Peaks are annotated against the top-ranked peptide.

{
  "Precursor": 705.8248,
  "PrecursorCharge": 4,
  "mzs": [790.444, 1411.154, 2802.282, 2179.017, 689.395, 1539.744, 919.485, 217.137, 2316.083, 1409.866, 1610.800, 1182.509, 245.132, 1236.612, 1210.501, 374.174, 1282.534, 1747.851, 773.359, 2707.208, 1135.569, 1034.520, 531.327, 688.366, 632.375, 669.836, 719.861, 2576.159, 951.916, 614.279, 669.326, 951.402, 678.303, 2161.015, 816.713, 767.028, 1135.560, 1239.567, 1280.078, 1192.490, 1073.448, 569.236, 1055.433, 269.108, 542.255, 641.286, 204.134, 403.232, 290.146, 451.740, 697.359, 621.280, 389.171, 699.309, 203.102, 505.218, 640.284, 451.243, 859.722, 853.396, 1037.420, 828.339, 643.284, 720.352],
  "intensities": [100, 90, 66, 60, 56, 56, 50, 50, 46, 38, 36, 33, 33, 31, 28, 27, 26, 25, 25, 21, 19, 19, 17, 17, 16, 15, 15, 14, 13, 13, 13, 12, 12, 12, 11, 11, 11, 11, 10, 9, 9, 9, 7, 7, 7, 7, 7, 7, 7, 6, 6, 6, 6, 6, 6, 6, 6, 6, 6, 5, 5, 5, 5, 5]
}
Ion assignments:
ion	m/z
internal TT	203.102
a2	217.137
b2	245.132
internal MH	269.108
y2	290.146
b3	374.174
y3	403.232
y8-18(2+)	451.243
y8-17(2+)	451.740
b4	505.218
y4	531.327
y5	632.375
y12(2+)	669.326
y6	689.395
y13(2+)	719.861
y7	790.444
b7	828.339
y8	919.485
b18(2+)	951.402
y9	1034.520
b10-18	1055.433
b10	1073.448
y10	1135.560
a11	1182.509
b11-18	1192.490
b11	1210.501
y11	1236.612
y24-17(2+)	1280.078
y14	1539.744
y15	1610.800
y16	1747.851
y21-18	2161.015
y21	2179.017
y22	2316.083
y24	2576.159
y25	2707.208
Suggested sequence: LMEMHGEASSHATTTTTDETGTKIDR - 99%
Chemical formula: C113H186N34O46S2
Matched intensity: 66%
Source protein: Small ribosomal subunit protein eS1 (v1g242621, A7S3J7)
Measured neutral mass: 2819.270 Da
Order not shown by the fragments: G6-E7, A8-S10, D25-R26

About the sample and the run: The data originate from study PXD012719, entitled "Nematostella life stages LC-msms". Sampled organism(s): Nematostella vectensis. Protein digestion was performed with trypsin. Measurements were performed with Q Exactive as the instrument. Note that fragments of known charge are reported as if singly charged.